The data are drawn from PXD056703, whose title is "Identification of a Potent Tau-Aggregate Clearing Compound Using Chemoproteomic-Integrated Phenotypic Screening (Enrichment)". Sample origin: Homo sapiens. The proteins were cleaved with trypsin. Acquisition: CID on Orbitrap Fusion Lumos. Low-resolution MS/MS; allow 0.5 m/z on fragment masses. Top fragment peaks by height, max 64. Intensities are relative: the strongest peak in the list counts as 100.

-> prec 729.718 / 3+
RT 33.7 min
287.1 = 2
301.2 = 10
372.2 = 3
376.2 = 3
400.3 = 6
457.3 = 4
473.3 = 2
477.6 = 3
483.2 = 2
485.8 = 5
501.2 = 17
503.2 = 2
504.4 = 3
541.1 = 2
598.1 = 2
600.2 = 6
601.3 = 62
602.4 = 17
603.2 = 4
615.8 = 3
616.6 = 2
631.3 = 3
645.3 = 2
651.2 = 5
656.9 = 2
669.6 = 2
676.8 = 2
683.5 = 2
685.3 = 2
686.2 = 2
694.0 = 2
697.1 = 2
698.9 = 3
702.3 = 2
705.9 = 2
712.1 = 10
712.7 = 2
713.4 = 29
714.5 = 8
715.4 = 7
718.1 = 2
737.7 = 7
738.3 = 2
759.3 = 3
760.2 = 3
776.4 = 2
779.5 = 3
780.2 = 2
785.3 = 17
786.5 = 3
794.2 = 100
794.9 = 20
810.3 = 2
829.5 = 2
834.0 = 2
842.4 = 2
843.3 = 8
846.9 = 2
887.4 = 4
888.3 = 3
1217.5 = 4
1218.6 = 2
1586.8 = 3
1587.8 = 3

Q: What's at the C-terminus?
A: K, that is, lysine.

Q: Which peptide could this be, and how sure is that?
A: VM[Oxidation]QQQQQTTQQQLPQK[TMT6plex] [confident, 99%]

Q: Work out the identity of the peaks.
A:
mz,ion
376.2,y1
504.4,y2
601.3,y3
301.2,y3 2+
503.2,b4
631.3,b5
759.3,b6
887.4,b7
1217.5,b10
1586.8,b13
794.2,b13 2+
705.9,y10-H2O 2+
785.3,b13-H2O 2+ or b13-NH3 2+
602.4,y3 iso1
1218.6,b10 iso1
1587.8,b13 iso1

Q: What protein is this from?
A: Splicing factor 3A subunit 1 (SF3A1, Q15459), residues 116 to 131.

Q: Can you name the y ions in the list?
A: y1, y2 and y3.